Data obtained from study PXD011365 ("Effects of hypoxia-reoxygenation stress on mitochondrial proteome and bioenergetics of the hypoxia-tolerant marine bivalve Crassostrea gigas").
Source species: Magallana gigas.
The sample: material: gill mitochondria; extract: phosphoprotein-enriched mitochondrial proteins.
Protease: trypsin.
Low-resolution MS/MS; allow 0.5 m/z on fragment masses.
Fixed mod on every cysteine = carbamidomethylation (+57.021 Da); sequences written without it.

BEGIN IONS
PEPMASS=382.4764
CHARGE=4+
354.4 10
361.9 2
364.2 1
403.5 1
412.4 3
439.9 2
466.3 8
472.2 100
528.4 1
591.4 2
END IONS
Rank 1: IPNFLHLTPPHIK
Confidence: 0.90
PTMs: none | Calculated mass: 1525.8769 Da | Precursor error: -0.3 ppm | Bond coverage: 2 of 12 | Protein's organism: Magallana gigas | Measured neutral mass: 1525.876 Da | Residues the ladder does not order: I1-P2, N3-T8, P9-K13
Explained peaks:
y(11)+++	439.9
y(5)+	591.4